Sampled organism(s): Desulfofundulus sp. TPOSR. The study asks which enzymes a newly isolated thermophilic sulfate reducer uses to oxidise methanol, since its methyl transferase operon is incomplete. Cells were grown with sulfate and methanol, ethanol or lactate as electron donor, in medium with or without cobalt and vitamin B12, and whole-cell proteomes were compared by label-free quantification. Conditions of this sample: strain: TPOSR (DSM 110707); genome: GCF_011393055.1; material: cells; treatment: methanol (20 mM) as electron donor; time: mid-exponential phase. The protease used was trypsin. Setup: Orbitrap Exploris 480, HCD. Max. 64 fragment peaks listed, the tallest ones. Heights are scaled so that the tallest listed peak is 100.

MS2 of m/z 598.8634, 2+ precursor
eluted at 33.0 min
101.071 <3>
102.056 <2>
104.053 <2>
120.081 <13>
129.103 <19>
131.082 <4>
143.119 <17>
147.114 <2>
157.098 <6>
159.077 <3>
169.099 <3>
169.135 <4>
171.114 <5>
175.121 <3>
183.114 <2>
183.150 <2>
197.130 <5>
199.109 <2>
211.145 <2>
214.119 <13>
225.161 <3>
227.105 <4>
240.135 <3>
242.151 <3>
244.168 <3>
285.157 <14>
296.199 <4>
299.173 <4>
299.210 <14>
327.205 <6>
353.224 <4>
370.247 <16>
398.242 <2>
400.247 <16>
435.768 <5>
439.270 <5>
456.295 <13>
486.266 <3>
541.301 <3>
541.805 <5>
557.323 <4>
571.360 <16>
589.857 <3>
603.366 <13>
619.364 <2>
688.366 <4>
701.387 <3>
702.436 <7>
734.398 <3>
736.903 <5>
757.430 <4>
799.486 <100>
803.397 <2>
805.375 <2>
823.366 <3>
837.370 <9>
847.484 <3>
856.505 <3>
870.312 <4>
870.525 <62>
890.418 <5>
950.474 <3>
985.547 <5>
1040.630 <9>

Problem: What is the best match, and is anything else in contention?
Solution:
  GVGIAPVFPIAR: 99%

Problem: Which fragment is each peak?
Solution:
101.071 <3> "?"
102.056 <2> "?"
104.053 <2> "?"
120.081 <13> "F immonium"
129.103 <19> "a(2)+"
131.082 <4> "?"
143.119 <17> "int GI-CO"
147.114 <2> "?"
157.098 <6> "b(2)+"
159.077 <3> "?"
169.099 <3> "int AP"
169.135 <4> "int PV-CO"
171.114 <5> "int GI"
175.121 <3> "y(1)+"
183.114 <2> "?"
183.150 <2> "int PI-CO"
197.130 <5> "int PV"
199.109 <2> "?"
211.145 <2> "int PI"
214.119 <13> "b(3)+"
225.161 <3> "?"
227.105 <4> "?"
240.135 <3> "?"
242.151 <3> "int GIA"
244.168 <3> "?"
285.157 <14> "?"
296.199 <4> "?"
299.173 <4> "?"
299.210 <14> "a(4)+"
327.205 <6> "b(4)+"
353.224 <4> "?"
370.247 <16> "a(5)+"
398.242 <2> "b(5)+"
400.247 <16> "y(7)++"
435.768 <5> "y(8)++"
439.270 <5> "y(4)-NH3+"
456.295 <13> "y(4)+"
486.266 <3> "?"
541.301 <3> "?"
541.805 <5> "?"
557.323 <4> "?"
571.360 <16> "?"
589.857 <3> "prec-H2O++"
603.366 <13> "y(5)+"
619.364 <2> "?"
688.366 <4> "?"
701.387 <3> "?"
702.436 <7> "y(6)+"
734.398 <3> "?"
736.903 <5> "?"
757.430 <4> "?"
799.486 <100> "y(7)+"
803.397 <2> "?"
805.375 <2> "?"
823.366 <3> "?"
837.370 <9> "?"
847.484 <3> "?"
856.505 <3> "?"
870.312 <4> "?"
870.525 <62> "y(8)+"
890.418 <5> "?"
950.474 <3> "?"
985.547 <5> "?"
1040.630 <9> "y(10)+"

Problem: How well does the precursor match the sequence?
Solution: Calculated m/z 598.8611 implies an error of +3.8 ppm.

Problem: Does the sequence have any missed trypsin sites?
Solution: Zero missed sites.

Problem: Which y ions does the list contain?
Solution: y1, y4, y5, y6, y7, y8 and y10.